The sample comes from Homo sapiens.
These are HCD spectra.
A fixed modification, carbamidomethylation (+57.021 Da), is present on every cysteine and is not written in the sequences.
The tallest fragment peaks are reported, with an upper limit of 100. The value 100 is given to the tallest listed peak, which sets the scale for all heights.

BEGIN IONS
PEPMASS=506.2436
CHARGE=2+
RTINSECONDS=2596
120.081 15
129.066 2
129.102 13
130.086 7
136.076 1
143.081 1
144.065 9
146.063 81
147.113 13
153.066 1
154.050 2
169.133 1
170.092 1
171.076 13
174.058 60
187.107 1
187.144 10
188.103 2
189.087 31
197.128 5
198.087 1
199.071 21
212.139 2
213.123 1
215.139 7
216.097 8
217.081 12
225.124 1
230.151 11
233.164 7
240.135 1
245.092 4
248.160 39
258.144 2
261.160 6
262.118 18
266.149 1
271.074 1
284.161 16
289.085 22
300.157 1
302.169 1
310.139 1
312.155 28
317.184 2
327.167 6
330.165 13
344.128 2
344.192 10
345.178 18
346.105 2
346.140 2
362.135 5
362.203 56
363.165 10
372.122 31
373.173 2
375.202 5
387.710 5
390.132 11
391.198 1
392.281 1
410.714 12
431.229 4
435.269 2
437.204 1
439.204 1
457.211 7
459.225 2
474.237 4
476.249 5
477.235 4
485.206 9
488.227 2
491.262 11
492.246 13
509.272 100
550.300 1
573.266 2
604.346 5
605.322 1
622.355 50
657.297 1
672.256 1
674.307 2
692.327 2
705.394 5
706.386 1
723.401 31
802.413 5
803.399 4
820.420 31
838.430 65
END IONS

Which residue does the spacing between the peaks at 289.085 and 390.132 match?
Delta = 101.047; match: threonine (T) (residue mass 101.048).

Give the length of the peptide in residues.
A total of 8 residues.

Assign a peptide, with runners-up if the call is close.
[Acetyl]-MDTLFNTK
How sure: 99%

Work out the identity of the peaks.
147.113: y1 | 248.160: y2 | 362.203: y3 | 509.272: y4 | 622.355: y5 | 723.401: y6 | 838.430: y7 | 174.058: b1 | 289.085: b2 | 390.132: b3 | 129.102: y1-H2O | 130.086: y1-NH3 | 230.151: y2-H2O | 344.192: y3-H2O | 345.178: y3-NH3 | 491.262: y4-H2O | 492.246: y4-NH3 | 604.346: y5-H2O | 705.394: y6-H2O | 820.420: y7-H2O | 410.714: y7-H2O++ | 271.074: b2-H2O | 372.122: b3-H2O | 485.206: b4-H2O | 146.063: a1 | 362.135: a3 | 187.144: int TL-CO | 188.103: int NT-CO | 189.087: int DT-CO | 197.128: int TL-H2O | 198.087: int NT-H2O | 199.071: int DT-H2O | 215.139: int TL | 216.097: int NT | 217.081: int DT | 233.164: int LF-CO | 261.160: int LF | 262.118: int FN | 312.155: int DTL-H2O | 330.165: int DTL | 363.165: int FNT | 375.202: int LFN | 476.249: int TLFN | 477.235: int DTLF | 120.081: immonium F

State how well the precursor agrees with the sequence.
The theoretical value, m/z 506.2444, yields a relative error of -1.6 ppm.